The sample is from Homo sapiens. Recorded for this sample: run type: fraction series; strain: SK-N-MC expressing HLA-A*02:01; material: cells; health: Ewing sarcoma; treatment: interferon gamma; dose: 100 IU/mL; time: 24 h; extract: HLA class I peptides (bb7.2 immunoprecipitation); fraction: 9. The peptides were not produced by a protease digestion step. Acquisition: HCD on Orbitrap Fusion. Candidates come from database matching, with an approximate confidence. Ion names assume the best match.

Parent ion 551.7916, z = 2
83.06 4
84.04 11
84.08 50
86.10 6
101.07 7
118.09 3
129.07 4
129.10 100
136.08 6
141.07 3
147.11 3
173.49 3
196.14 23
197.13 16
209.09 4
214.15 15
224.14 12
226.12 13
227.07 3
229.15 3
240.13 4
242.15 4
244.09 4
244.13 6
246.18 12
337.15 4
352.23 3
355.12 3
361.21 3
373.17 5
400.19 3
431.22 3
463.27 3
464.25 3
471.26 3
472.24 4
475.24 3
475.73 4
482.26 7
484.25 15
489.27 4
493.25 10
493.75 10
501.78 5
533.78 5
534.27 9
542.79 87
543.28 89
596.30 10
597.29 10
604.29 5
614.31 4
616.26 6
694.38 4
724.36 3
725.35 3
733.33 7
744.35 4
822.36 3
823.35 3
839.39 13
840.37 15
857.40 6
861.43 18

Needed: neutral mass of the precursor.
The neutral mass is 1101.569 Da, from (m/z − 1.00728) × 2.

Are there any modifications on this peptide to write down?
Modifications to report: none.

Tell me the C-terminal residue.
V, that is, valine.

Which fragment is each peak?
Imm-E-H2O 84.04
Imm-K-NH3 84.08
Imm-L/I 86.10
a_1 101.07
y_1 118.09
a_2 214.15
b_2-H2O 224.14
y_2-NH3 229.15
b_2 242.15
int. DQ 244.09
int. DK 244.13
y_2 246.18
b_3-H2O 352.23
y_3 361.21
int. KED 373.17
y_7(2+) 431.22
y_4-H2O 471.26
y_4-NH3 472.24
b_4-NH3 482.26
b_8-H2O(2+) 484.25
y_4 489.27
b_8(2+) 493.25
precursor-H2O(2+) 542.79
precursor-NH3(2+) 543.28
b_5-H2O 596.30
b_5-NH3 597.29
y_5 604.29
b_5 614.31
b_6-H2O 724.36
b_6-NH3 725.35
y_6 733.33
b_7-H2O 839.39
b_7-NH3 840.37
b_7 857.40
y_7 861.43

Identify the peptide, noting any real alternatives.
QLKEDQDKV, confident

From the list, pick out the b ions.
b2, b5, b7 and b8.

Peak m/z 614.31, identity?
The peak at m/z 614.31 comes from b_5, that is, the first 5 residues (QLKED), charge 1+.

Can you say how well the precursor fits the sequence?
Calc. m/z 551.7906, error +1.9 ppm.